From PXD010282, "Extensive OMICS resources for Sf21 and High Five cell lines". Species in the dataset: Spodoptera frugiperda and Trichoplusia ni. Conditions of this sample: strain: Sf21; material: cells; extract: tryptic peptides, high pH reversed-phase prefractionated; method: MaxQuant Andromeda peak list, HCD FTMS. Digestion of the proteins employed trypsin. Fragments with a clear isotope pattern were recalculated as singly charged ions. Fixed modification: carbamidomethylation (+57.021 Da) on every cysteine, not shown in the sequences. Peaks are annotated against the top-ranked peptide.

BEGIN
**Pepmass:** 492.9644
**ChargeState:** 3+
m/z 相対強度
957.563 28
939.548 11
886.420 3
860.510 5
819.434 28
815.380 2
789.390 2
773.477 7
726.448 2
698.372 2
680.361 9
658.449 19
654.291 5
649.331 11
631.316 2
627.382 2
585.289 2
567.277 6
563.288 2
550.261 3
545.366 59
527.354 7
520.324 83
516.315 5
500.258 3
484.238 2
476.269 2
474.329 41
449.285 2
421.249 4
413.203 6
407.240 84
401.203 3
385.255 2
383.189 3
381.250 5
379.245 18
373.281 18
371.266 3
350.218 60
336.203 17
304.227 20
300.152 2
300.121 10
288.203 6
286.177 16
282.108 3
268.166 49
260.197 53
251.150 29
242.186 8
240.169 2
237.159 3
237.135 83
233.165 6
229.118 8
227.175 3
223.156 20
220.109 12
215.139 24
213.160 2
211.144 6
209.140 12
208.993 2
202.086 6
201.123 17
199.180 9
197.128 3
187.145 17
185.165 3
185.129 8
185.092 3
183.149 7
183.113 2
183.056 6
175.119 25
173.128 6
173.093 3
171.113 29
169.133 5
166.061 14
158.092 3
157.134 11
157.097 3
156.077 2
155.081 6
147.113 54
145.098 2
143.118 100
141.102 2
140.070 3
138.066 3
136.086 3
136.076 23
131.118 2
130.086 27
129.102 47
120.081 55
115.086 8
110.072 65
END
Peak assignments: 147.113 = y1, 260.197 = y2, 373.281 = y3, 187.145 = y3^2, 474.329 = y4, 545.366 = y5, 658.449 = y6, 773.477 = y7, 860.510 = y8, 957.563 = y9, 171.113 = b2, 407.240 = b4, 520.324 = b5, 819.434 = b8, 129.102 = y1-H2O, 130.086 = y1-NH3, 527.354 = y5-H2O, 939.548 = y9-H2O, 143.118 = a2, 242.186 = a3, 379.245 = a4, 145.098 = internal AT-CO, 155.081 = internal AT-H2O, 157.097 = internal PS-CO, 157.134 = internal LA-CO, 173.093 = internal AT, 183.149 = internal IP-CO, 185.092 = internal PS, 185.129 = internal LA, 197.128 = internal TL-H2O, 199.180 = internal LL-CO, 201.123 = internal DL-CO, 209.140 = internal VH-CO, 211.144 = internal IP, 215.139 = internal TL, 223.156 = internal HI-CO, 227.175 = internal LL, 229.118 = internal DL, 237.135 = internal VH, 251.150 = internal HI, 268.166 = internal LAT-H2O, 282.108 = internal PSD-H2O, 286.177 = internal LAT, 300.121 = internal PSD, 336.203 = internal VVH, 350.218 = internal VHI, 401.203 = internal DLAT, 413.203 = internal IPSD, 449.285 = internal VVHI, 484.238 = internal PSDLA, 585.289 = internal PSDLAT, 110.072 = immonium H
Assignment: AVVHIPSDLATLLK (prob. 99%)
Mods: none
Formula: C68H117N17O19
Precursor error: +0.1 ppm
Bond coverage: 11 of 13
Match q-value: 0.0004
Neutral mass: 1475.871 Da